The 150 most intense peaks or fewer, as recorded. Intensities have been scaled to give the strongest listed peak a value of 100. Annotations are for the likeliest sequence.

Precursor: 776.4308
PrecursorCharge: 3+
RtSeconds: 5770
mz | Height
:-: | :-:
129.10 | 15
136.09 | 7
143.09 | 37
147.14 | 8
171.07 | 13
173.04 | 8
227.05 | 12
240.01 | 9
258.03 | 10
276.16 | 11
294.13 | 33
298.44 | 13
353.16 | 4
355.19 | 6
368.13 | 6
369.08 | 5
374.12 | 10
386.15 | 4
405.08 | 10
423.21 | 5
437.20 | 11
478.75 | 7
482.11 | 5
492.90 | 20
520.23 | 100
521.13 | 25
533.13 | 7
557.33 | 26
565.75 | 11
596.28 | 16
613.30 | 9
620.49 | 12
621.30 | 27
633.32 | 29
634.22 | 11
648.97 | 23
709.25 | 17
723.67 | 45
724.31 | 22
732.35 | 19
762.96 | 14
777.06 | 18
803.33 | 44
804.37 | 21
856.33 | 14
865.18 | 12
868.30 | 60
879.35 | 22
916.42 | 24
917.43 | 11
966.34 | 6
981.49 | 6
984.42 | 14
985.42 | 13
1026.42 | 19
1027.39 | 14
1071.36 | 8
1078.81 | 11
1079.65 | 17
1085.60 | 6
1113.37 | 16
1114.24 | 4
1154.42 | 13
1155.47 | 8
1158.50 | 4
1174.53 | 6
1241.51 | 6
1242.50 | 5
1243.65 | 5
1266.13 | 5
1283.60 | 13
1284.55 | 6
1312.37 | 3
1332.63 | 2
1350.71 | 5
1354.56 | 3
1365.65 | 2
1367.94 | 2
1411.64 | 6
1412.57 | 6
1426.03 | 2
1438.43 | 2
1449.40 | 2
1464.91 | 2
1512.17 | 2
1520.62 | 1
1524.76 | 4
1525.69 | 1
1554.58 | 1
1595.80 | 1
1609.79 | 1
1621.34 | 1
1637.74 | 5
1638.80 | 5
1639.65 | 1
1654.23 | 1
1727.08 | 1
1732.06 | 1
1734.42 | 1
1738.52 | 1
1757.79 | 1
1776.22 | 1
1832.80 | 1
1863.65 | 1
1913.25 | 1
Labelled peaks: 147.14 y1 +K; 294.13 y2 +F; 423.21 y3 +E; 520.23 y4 +P; 732.35 y6 +VI; 803.33 y7 +A; 916.42 y8 +L; 981.49 y16 2+; 1078.81 y18 2+ +PV; 171.07 b2 +AV; 879.35 b8; 1026.42 b9 +F; 1154.42 b10 +Q; 1283.60 b11 +E; 1411.64 b12 +Q; 1524.76 b13 +L; 762.96 b13 2+; 1595.80 b14 +A; 129.10 y1-H2O; 276.16 y2-H2O; 405.08 y3-H2O; 143.09 a2; 240.01 a3; 633.32 y5 or b6-H2O; 521.13 y4 isotope; 804.37 y7 isotope; 917.43 y8 isotope; 1027.39 b9 isotope; 1155.47 b10 isotope; 1412.57 b12 isotope; 1525.69 b13 isotope
Match: AVPVRQDIFQEQLAVIPEFK (confident, 99%)
Molecular formula: C108H171N27O30
Calculated mass: 2326.2685 Da
Precursor error: +0.9 ppm
Explained intensity: 47%
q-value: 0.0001
Observed mass: 2326.271 Da
Order not fixed by the main ion series: A1-V2, P3-V4, R5-I8, V15-I16

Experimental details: Sample source (organism): Xenopus laevis. The sample: material: egg extract; extract: biotinylated H3.3 N-terminal tail peptide pull-down, streptavidin beads. Digestion was done with trypsin. Acquired on Orbitrap Fusion with HCD. Expect fragment mass errors of up to 0.5 m/z.